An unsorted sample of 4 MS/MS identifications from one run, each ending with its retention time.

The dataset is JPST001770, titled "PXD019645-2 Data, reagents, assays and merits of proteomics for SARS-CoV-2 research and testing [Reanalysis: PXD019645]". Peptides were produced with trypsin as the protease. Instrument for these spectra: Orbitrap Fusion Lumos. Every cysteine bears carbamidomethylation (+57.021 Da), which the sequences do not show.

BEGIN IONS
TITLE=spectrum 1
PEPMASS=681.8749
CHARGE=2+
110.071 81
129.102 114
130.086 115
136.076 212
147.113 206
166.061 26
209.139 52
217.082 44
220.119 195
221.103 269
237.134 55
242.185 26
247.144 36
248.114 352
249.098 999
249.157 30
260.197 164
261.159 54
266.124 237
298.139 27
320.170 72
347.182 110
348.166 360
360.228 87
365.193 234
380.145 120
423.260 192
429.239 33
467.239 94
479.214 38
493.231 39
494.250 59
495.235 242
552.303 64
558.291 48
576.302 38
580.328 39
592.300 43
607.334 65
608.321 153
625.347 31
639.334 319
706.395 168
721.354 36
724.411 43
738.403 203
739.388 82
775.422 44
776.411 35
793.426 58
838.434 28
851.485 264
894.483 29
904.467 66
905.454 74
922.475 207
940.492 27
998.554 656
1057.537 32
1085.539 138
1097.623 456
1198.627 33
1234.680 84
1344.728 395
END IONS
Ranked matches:
- QHVFLVSEYLK | 99%
Fragment matches:
147.113,y1
260.197,y2
423.260,y3
552.303,y4
639.334,y5
320.170,y5²⁺
738.403,y6
851.485,y7
998.554,y8
1097.623,y9
1234.680,y10
266.124,b2
365.193,b3
625.347,b5
724.411,b6
940.492,b8
129.102,y1-H2O
130.086,y1-NH3
242.185,y2-H2O
248.114,b2-H2O
249.098,b2-NH3
347.182,b3-H2O
348.166,b3-NH3
494.250,b4-H2O
495.235,b4-NH3
607.334,b5-H2O
608.321,b5-NH3
922.475,b8-H2O
1085.539,b9-H2O
1198.627,b10-H2O
209.139,int HV-CO
217.082,int SE
237.134,int HV
247.144,int VF
261.159,int FL
360.228,int VFL
380.145,int SEY
479.214,int VSEY
493.231,int SEYL
110.071,imm. H
136.076,imm. Y
Elution time: 11.1 minutes

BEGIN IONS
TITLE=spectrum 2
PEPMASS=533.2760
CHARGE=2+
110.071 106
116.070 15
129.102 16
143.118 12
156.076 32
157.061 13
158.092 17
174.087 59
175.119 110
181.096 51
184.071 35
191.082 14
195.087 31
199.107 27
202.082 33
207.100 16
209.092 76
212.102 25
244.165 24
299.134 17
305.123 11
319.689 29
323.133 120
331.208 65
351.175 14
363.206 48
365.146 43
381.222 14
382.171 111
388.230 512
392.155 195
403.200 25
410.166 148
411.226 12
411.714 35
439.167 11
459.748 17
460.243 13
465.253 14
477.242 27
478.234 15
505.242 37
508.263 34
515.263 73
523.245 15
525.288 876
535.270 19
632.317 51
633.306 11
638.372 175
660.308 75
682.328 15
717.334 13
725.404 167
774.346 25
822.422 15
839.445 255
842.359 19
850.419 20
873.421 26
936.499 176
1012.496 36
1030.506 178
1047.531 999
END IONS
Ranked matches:
- EPNSLHGGVR | 99%
Fragment matches:
175.119,y1
331.208,y3
388.230,y4
525.288,y5
638.372,y6
319.689,y6²⁺
725.404,y7
363.206,y7²⁺
839.445,y8
936.499,y9
158.092,y1-NH3
508.263,y5-NH3
822.422,y8-NH3
411.226,y8-H2O²⁺
411.714,y8-NH3²⁺
459.748,y9-H2O²⁺
460.243,y9-NH3²⁺
209.092,b2-H2O
323.133,b3-H2O
410.166,b4-H2O
523.245,b5-H2O
660.308,b6-H2O
717.334,b7-H2O
774.346,b8-H2O
873.421,b9-H2O
199.107,a2
174.087,int NS-CO
184.071,int NS-H2O
195.087,int HG
202.082,int NS
212.102,int PN
299.134,int PNS
351.175,int HGGV
110.071,imm. H
Elution time: 3.3 minutes

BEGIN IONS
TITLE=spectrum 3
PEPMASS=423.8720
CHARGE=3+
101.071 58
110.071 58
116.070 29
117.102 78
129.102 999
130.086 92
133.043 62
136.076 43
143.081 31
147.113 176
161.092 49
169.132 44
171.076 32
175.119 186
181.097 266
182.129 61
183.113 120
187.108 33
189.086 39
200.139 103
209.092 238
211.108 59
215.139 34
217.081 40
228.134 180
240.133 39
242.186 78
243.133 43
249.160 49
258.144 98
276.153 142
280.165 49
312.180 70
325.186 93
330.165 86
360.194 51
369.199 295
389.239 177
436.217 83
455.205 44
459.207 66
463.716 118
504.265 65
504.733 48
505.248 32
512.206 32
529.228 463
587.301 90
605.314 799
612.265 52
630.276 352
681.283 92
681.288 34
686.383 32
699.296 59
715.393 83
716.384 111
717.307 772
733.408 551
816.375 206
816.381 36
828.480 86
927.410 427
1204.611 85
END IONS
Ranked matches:
- EPVQVSTCGHR | 99%
Fragment matches:
175.119,y1
312.180,y2
369.199,y3
529.228,y4
630.276,y5
717.307,y6
816.375,y7
512.206,y4-NH3
612.265,y5-H2O
699.296,y6-H2O
927.410,y8-NH3
463.716,y8-H2O²⁺
209.092,b2-H2O
436.217,b4-H2O
325.186,int PVQ
101.071,imm. Q
110.071,imm. H
133.043,imm. C(cam)
Elution time: 3.7 minutes

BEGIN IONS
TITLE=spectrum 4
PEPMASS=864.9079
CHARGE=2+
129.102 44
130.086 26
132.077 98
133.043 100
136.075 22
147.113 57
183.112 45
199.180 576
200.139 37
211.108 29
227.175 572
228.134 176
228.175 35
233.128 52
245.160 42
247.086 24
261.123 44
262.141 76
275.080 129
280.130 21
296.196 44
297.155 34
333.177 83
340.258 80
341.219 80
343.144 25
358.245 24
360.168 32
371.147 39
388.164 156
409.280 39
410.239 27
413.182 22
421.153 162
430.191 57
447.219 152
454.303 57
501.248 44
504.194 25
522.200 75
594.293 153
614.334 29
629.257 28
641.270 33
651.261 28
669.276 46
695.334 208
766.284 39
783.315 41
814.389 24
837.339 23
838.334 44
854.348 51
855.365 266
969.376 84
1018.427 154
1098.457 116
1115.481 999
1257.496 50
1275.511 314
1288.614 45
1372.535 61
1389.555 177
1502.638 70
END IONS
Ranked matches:
- ILLNCPYCTFNADK | 99%
Fragment matches:
147.113,y1
262.141,y2
333.177,y3
447.219,y4
594.293,y5
695.334,y6
855.365,y7
1018.427,y8
1115.481,y9
1275.511,y10
1389.555,y11
1502.638,y12
227.175,b2
340.258,b3
454.303,b4
614.334,b5
129.102,y1-H2O
130.086,y1-NH3
430.191,y4-NH3
838.334,y7-NH3
1098.457,y9-NH3
1257.496,y10-H2O
629.257,y10-H2O²⁺
1372.535,y11-NH3
199.180,a2
200.139,int LN-CO
228.134,int LN
233.128,int PY-CO
247.086,int NC-CO
261.123,int PY
275.080,int NC
341.219,int LLN
388.164,int LNC
421.153,int CPY
501.248,int LLNC
522.200,int PYCT
783.315,int PYCTFN
133.043,imm. C(cam)
136.075,imm. Y
Elution time: 11.6 minutes